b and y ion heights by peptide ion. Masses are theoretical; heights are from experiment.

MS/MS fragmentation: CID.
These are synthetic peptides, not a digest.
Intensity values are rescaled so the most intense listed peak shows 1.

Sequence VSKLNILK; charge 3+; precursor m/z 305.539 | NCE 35
187.108(0.01) b2
260.197(0.01) y2
364.755(0.08) y6++
408.271(1.00) y7++

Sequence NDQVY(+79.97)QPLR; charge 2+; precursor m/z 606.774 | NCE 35
175.119(0.01) y1
230.077(0.05) b2
358.136(0.26) b3
385.256(0.29) y3
457.204(0.38) b4
492.239(0.19) y7++
513.314(0.20) y4
549.753(0.08) y8++
700.234(0.12) b5
756.344(1.00) y5
828.292(0.13) b6
855.412(0.40) y6
983.471(0.03) y7
1038.429(0.06) b8

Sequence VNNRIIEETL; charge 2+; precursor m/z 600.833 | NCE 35
233.150(0.11) y2
362.192(0.04) y3
420.240(0.02) b7++
484.263(0.15) b4
491.235(0.12) y4
535.285(1.00) b9++
551.299(0.02) y9++
710.431(0.38) b6
717.403(0.02) y6
839.473(0.20) b7
968.516(0.27) b8
987.547(0.02) y8
1069.564(0.04) b9

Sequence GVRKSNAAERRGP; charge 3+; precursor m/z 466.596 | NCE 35
173.092(0.11) y2
243.151(1.00) y4++
313.198(0.26) b3
321.688(0.04) b6++
329.193(0.11) y3
343.191(0.22) y6++
357.206(0.07) b7++
378.709(0.67) y7++
392.725(0.11) b8++
435.731(0.11) y8++
441.293(0.22) b4
457.246(0.37) b9++
479.247(0.26) y9++
485.294(0.07) y4
528.325(0.11) b5
535.297(0.22) b10++
543.294(0.78) y10++
613.347(0.41) b11++
614.337(0.11) y5
621.345(0.07) y11++
642.368(0.26) b6
913.485(0.30) b9

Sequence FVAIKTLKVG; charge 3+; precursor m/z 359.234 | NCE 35
175.108(0.01) y2
247.144(0.18) b2
259.171(0.03) y5++
303.203(0.01) y3
318.181(0.03) b3
323.218(0.05) y6++
330.708(0.02) b6++
379.760(0.02) y7++
415.279(1.00) y8++
416.287(0.48) y4
431.265(0.02) b4
464.813(0.13) y9++
517.334(0.03) y5
559.360(0.01) b5

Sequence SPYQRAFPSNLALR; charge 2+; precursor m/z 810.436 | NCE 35
288.203(0.04) y2
348.155(0.04) b3
359.240(0.04) y3
472.324(0.04) y4
476.214(0.07) b4
572.833(0.07) y10++
574.778(0.07) b10++
586.367(0.07) y5
631.320(0.11) b11++
632.315(0.26) b5
636.862(0.13) y11++
666.838(0.04) b12++
673.399(0.07) y6
703.352(0.11) b6
718.394(0.20) y12++
723.380(0.02) b13++
766.920(0.11) y13++
770.452(1.00) y7
850.421(0.41) b7
917.520(0.46) y8
947.473(0.02) b8
988.557(0.83) y9
1034.505(0.04) b9
1148.548(0.11) b10
1261.632(0.11) b11
1332.670(0.17) b12
1445.754(0.37) b13

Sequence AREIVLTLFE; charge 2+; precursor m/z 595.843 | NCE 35
295.129(0.49) y2
341.716(0.01) b6++
357.188(0.01) b3
392.240(0.03) b7++
408.213(0.15) y3
448.782(0.22) b8++
470.272(0.07) b4
509.261(0.29) y4
522.316(0.92) b9++
560.324(0.05) y9++
569.341(0.24) b5
622.345(0.16) y5
682.425(0.38) b6
721.413(0.05) y6
783.472(0.35) b7
834.497(0.01) y7
896.556(1.00) b8
963.540(0.16) y8
1043.625(0.22) b9

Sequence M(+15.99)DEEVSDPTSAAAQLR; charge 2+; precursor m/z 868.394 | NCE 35
263.070(0.03) b2
288.203(0.04) y2
392.112(0.07) b3
416.262(0.07) y3
457.756(0.02) y9++
487.299(0.17) y4
521.155(0.16) b4
558.336(0.20) y5
620.223(0.25) b5
629.373(0.11) y6
707.255(0.07) b6
716.405(0.11) y7
737.363(0.02) y14++
817.453(0.02) y8
822.282(0.38) b7
914.505(1.00) y9
1020.383(0.05) b9
1029.532(0.32) y10
1107.415(0.05) b10
1116.564(0.78) y11
1178.452(0.09) b11
1215.633(0.20) y12
1249.489(0.10) b12
1320.526(0.06) b13
1344.675(0.08) y13
1448.585(0.05) b14
1473.718(0.01) y14
1561.669(0.05) b15